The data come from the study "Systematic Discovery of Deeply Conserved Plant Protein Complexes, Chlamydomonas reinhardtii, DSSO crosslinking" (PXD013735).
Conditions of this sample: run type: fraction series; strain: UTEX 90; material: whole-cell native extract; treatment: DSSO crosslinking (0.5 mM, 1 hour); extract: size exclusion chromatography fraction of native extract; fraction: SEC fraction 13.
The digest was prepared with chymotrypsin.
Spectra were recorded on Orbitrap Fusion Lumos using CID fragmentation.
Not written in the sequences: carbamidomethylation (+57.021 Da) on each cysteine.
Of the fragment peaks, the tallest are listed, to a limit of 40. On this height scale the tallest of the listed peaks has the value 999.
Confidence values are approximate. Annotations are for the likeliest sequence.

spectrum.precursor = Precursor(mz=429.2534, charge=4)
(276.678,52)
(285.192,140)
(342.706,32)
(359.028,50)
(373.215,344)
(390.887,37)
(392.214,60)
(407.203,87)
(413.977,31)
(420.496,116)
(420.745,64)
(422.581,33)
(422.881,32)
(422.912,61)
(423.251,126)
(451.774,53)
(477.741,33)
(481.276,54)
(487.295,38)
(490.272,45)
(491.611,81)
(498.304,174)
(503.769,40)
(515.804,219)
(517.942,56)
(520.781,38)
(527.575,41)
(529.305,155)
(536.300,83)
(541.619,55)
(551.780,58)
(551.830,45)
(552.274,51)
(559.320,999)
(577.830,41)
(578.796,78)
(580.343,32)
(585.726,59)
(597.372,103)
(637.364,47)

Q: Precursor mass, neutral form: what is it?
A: 1712.984 Da. Working: subtract the proton mass 1.00728 from the m/z, then multiply by 4.

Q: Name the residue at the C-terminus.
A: That is arginine (R).

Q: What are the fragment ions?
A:
m/z 451.774: y8 2+
m/z 487.295: y9 2+
m/z 515.804: y10 2+
m/z 559.320: y11 2+
m/z 373.215: y11 3+
m/z 637.364: y13 2+
m/z 491.611: y15 3+
m/z 529.305: y16 3+
m/z 498.304: b5
m/z 597.372: b6
m/z 342.706: b7 2+
m/z 577.830: b12 2+
m/z 481.276: b5-NH3
m/z 580.343: b6-NH3

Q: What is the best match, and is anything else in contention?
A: KIAQGVSGAVKDKGSIR, probability 0.99

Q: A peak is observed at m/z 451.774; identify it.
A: The peak at m/z 451.774 is assigned to y8 2+, which represents the last 8 residues (VKDKGSIR), charge 2+.

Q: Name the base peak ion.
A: Assignment for m/z 559.320: y11 2+, i.e. the last 11 residues (SGAVKDKGSIR), charge 2+.